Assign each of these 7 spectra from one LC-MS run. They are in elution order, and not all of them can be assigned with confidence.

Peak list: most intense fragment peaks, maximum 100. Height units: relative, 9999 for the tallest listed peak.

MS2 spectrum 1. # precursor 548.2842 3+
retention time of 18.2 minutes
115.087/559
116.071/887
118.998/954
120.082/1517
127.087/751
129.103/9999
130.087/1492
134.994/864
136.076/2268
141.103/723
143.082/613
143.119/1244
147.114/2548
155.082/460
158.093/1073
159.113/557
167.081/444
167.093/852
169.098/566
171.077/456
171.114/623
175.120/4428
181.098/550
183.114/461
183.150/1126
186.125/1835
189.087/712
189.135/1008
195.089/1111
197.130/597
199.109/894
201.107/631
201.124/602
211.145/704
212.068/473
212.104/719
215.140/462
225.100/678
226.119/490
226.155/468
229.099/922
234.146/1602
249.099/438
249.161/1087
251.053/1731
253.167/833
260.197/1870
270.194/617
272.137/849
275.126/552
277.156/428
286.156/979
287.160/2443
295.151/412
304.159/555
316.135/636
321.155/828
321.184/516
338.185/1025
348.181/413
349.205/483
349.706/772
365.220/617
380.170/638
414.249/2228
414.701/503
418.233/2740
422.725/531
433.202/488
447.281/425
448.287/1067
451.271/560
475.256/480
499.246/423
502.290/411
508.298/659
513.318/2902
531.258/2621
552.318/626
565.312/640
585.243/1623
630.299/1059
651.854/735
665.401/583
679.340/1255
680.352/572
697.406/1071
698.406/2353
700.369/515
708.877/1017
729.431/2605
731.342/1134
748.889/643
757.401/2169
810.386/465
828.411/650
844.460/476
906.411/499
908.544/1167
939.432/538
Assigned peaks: nothing assigned
Best hit: no reliable match
Observed mass: 1641.831 Da

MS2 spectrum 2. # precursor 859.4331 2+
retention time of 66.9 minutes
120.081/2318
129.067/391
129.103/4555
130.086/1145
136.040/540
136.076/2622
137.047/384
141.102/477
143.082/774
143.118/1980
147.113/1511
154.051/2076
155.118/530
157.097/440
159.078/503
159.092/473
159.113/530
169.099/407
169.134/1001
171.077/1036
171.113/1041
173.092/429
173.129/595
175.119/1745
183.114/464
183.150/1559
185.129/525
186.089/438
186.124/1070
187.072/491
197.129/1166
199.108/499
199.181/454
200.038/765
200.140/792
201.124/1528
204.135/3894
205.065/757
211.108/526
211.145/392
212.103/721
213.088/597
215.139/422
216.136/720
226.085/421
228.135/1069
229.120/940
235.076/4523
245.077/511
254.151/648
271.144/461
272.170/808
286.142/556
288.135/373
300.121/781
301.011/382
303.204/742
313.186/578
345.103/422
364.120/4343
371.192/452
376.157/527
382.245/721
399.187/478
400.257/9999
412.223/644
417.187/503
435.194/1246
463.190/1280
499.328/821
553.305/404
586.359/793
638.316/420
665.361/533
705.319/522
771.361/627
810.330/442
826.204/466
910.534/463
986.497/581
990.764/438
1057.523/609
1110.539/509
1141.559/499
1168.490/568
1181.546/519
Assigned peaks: 147.113 is y1 +K, 204.135 is y2 +G, 303.204 is y3 +V, 400.257 is y4 +P, 499.328 is y5 +V, 586.359 is y6 +S, 910.534 is y10, 235.076 is b2 +SM(ox), 364.120 is b3 +E, 463.190 is b4 +V, 129.103 is y1-H2O, 130.086 is y1-NH3, 186.124 is y2-H2O, 382.245 is y4-H2O, 171.077 is b2-CH4SO, 300.121 is b3-CH4SO, 399.187 is b4-CH4SO, 435.194 is a4, 212.103 is internal-GGP, 254.151 is internal-PVG, 345.103 is internal-DDGG, 376.157 is internal-M(ox)EV
Best hit: SM(ox)EVLDDGGPISVPVGK picked at isotope +2
How sure: 99%
Lower-ranked matches: none close
Matched intensity: 47%
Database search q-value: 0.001
Observed mass: 1716.852 Da (M+2 peak)

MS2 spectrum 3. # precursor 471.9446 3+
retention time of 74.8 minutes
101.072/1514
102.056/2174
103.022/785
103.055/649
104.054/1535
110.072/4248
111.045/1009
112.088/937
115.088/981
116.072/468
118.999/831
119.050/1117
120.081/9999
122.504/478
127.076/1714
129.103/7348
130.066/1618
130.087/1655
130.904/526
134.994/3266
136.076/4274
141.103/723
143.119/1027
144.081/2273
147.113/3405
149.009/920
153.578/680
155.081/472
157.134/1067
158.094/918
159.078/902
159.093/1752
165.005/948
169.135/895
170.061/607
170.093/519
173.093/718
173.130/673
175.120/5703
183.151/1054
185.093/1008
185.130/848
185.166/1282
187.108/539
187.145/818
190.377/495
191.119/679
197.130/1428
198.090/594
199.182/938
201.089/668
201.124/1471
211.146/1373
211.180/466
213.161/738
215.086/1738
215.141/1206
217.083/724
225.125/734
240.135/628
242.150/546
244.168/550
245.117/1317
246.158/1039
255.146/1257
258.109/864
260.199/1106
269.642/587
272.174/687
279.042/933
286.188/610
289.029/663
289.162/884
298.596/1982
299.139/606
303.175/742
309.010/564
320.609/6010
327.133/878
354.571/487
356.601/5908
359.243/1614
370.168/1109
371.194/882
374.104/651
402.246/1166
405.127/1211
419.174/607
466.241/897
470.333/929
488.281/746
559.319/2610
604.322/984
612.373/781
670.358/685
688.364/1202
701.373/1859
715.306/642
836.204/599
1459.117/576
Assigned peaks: 175.120 is y1 +R, 246.158 is y2 +A, 359.243 is y3 +L, 488.281 is y4 +E, 559.319 is y5 +A, 688.364 is y6 +E, 612.373 is b5, 158.094 is y1-NH3, 670.358 is y6-H2O, 169.135 is b3-H2O²⁺, 101.072 is imm(Q), 102.056 is imm(E), 112.088 is imm(R-NH3)
Best hit: KIIQELEAELAR picked at isotope +1
How sure: 90%
Lower-ranked matches: none close
Matched intensity: 15%
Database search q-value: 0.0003
Observed mass: 1412.812 Da (M+1 peak)

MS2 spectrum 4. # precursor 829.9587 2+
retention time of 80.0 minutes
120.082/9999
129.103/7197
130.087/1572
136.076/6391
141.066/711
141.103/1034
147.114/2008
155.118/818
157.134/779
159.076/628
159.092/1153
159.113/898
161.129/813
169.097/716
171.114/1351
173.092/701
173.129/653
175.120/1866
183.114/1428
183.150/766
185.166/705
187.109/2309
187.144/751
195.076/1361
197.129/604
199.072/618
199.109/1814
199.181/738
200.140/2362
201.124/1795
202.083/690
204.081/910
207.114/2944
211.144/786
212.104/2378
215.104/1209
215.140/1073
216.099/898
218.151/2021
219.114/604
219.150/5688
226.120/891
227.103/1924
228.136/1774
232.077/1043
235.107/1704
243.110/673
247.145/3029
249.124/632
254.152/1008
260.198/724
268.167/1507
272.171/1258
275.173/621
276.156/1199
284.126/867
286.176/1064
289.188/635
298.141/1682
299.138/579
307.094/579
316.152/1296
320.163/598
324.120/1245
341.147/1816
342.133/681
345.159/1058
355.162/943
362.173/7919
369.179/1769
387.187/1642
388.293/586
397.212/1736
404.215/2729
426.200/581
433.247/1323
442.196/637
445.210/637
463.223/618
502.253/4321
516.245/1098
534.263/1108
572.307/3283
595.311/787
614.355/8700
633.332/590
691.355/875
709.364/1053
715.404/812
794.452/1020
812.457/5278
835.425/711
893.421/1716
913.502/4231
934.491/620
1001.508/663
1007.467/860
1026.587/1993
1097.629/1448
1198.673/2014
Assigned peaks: nothing assigned
Best hit: none found
Observed mass: 1657.903 Da

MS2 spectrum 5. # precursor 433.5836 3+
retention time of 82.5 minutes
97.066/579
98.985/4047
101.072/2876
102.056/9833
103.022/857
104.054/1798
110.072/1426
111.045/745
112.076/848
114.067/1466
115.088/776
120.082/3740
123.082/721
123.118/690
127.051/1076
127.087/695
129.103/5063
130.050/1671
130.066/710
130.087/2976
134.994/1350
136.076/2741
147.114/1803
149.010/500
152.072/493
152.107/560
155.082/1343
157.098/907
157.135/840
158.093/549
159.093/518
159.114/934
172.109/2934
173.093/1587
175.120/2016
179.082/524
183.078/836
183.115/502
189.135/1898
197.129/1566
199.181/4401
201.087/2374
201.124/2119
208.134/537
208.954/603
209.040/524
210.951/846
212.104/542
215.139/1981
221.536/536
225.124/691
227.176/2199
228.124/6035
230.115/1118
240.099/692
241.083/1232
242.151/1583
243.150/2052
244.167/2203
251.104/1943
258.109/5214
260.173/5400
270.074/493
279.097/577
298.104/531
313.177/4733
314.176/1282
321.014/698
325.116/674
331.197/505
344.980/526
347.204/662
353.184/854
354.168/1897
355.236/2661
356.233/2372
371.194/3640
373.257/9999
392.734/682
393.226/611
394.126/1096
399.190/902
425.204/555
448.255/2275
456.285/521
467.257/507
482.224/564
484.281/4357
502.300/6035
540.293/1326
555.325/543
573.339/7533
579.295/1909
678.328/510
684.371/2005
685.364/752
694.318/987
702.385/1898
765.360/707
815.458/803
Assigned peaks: 189.135 is y1 +R(me), 260.173 is y2 +A, 373.257 is y3 +L, 502.300 is y4 +E, 573.339 is y5 +A, 702.385 is y6 +E, 815.458 is y7 +L, 227.176 is b2 +II, 355.236 is b3 +Q, 484.281 is b4 +E, 172.109 is y1-NH3, 356.233 is y3-NH3, 555.325 is y5-H2O, 684.371 is y6-H2O, 467.257 is b4-NH3, 199.181 is a2, 456.285 is a4, 353.184 is internal-IQE-H2O, 371.194 is internal-IQE, 101.072 is imm(Q), 102.056 is imm(E)
Best hit: IIQELEAELAR(me)
How sure: 90%
Lower-ranked matches: none close
Matched intensity: 40%
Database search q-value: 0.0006
Observed mass: 1297.729 Da

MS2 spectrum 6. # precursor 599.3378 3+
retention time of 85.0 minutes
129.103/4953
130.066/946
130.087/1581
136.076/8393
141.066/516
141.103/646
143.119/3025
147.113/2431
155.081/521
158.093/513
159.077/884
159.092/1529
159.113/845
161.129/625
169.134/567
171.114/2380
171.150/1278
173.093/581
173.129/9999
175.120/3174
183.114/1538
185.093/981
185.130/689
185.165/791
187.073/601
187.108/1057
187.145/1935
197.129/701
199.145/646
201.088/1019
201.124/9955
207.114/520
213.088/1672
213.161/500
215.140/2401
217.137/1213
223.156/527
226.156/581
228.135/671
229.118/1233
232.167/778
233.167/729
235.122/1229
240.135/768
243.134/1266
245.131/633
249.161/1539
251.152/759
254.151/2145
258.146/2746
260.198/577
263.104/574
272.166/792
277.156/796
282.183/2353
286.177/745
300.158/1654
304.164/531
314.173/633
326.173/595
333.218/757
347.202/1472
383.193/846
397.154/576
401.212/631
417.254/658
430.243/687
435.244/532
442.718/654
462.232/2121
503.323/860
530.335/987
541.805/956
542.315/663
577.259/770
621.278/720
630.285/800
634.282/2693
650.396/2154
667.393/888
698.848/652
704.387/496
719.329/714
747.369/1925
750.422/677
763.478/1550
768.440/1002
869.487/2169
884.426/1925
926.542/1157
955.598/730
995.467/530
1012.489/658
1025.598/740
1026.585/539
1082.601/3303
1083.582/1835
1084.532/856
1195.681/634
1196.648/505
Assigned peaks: 175.120 is y1 +R, 304.164 is y2 +E, 530.335 is y4 +LI, 667.393 is y5 +H, 768.440 is y6 +T, 869.487 is y7 +T, 435.244 is y7²⁺, 1082.601 is y10 +GGV, 541.805 is y10²⁺, 1195.681 is y11 +L, 201.124 is b2 +SL, 258.146 is b3 +G, 158.093 is y1-NH3, 750.422 is y6-H2O, 704.387 is y13-H2O²⁺, 183.114 is b2-H2O, 240.135 is b3-H2O, 173.129 is a2, 228.135 is internal-LGG, 300.158 is internal-GIE
Best hit: SLGIETLGGVTTHLIER
How sure: 99%
Lower-ranked matches: none close
Matched intensity: 31%
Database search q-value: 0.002
Observed mass: 1794.992 Da

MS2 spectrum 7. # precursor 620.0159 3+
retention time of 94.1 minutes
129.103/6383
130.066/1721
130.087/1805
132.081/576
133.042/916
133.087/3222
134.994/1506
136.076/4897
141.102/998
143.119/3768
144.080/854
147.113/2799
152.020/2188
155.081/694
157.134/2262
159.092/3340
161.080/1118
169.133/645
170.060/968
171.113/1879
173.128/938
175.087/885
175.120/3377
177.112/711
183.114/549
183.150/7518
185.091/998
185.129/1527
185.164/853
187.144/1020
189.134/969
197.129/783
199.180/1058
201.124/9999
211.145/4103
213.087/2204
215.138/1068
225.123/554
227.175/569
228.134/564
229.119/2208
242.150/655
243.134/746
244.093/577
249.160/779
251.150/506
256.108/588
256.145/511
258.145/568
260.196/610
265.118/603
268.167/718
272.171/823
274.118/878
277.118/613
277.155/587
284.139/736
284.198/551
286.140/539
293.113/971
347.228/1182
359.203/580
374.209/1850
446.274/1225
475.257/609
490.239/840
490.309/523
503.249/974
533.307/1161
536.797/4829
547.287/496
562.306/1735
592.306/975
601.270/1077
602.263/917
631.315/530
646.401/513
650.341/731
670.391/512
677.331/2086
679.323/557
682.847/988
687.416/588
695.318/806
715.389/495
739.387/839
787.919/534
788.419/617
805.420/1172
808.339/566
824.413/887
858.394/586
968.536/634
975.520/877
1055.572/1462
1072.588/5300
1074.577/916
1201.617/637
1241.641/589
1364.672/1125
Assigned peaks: 175.120 is y1 +R, 562.306 is y4 +MLE(me), 677.331 is y5 +D, 805.420 is y6 +K, 975.520 is y8 +GL, 1072.588 is y9 +P, 536.797 is y9²⁺, 1201.617 is y10 +E, 1364.672 is y11 +Y, 682.847 is y11²⁺, 739.387 is y12²⁺ +I, 787.919 is y13²⁺ +P, 171.113 is b2 +GI, 284.198 is b3 +I, 1055.572 is y9-NH3, 592.306 is y10-H2O²⁺, 143.119 is a2, 268.167 is internal-PGL, 374.209 is internal-PIY, 503.249 is internal-PIYE, 136.076 is imm(Y), 788.419 is y13²⁺ iso1
Best hit: GIIPIYEPGLKDMLE(me)R
How sure: 80%
Lower-ranked matches: none close
Observed mass: 1857.026 Da

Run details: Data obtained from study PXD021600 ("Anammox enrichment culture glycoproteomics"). The study covers Candidatus Kuenenia stuttgartensis and Candidatus Brocadia sapporoensis. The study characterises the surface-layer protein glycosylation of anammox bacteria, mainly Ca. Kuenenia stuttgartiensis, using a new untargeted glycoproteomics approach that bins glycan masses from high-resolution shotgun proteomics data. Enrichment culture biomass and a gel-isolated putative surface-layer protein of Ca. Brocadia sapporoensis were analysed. Sample details: material: enrichment culture biomass. Enzyme used for proteolysis: trypsin. The spectra come from Q Exactive, and fragmentation was by HCD.